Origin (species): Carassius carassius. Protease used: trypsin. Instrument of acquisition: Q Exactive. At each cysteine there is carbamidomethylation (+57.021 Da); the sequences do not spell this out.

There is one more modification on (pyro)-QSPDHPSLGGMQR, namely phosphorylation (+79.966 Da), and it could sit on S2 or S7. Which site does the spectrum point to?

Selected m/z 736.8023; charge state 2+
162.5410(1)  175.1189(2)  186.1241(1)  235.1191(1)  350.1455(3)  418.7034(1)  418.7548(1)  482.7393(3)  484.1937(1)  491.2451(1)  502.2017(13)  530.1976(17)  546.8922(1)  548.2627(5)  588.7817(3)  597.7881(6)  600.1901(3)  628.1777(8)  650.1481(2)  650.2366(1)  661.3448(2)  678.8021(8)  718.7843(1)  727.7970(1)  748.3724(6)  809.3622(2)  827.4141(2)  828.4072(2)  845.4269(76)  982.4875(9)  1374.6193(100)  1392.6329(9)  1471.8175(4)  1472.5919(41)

Site assignment: S2 ((pyro)-QS(ph)PDHPSLGGMQR). The signal assigned to b5 at 628.1777, y8 at 845.4269 and y9 at 982.4875 is compatible with S2 and not with S7.

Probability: 99%
Annotation: [(175.12, "y1"), (491.25, "y4"), (548.26, "y5"), (661.34, "y6"), (748.37, "y7"), (845.43, "y8"), (982.49, "y9"), (597.79, "y11 2+"), (628.18, "b5"), (827.41, "y8-H2O"), (828.41, "y8-NH3"), (482.74, "y9-H2O 2+"), (588.78, "y11-H2O 2+"), (530.20, "b5-H3PO4"), (727.80, "prec-H2O 2+"), (1472.59, "prec"), (235.12, "HP internal"), (350.15, "PDH internal")]